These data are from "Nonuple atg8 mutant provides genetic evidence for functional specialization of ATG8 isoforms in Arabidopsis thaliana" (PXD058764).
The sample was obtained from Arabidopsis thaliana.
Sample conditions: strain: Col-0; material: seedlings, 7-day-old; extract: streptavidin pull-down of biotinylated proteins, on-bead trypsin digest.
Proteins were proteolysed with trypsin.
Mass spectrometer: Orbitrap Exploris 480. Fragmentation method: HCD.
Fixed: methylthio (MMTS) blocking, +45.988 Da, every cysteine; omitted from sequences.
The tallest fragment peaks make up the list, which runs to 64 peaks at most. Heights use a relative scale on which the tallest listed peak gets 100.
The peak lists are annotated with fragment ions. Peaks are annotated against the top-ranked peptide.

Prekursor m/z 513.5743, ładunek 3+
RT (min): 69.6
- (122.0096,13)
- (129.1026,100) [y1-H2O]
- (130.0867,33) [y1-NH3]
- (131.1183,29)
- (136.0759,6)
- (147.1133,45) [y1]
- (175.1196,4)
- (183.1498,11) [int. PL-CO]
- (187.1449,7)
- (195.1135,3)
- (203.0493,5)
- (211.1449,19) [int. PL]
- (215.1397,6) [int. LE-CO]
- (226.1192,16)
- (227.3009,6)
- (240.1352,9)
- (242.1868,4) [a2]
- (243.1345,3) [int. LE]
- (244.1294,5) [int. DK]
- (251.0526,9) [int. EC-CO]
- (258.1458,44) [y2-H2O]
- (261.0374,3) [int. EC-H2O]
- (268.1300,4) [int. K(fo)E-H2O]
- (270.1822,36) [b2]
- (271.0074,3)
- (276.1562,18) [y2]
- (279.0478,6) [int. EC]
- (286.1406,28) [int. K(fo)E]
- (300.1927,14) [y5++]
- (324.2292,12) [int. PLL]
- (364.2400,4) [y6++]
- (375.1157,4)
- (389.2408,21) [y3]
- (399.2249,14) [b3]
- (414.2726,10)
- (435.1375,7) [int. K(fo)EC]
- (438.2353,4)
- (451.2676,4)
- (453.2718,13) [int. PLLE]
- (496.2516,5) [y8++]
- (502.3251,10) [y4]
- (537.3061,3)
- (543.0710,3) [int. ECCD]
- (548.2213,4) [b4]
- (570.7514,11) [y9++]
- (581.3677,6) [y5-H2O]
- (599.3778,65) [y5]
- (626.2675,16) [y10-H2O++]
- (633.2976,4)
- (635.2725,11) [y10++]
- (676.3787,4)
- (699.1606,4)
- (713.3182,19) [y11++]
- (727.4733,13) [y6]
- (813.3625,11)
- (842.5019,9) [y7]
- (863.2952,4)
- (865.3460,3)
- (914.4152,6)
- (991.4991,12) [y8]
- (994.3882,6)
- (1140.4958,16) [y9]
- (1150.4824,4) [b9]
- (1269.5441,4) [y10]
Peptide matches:
1. LK(fo)ECCDKPLLEK (0.80)
2. (fo)-LKECCDKPLLEK (0.05)
The doubt is over which residue is modified.
Protein's organism: Bos taurus
Observed mass: 1537.701 Da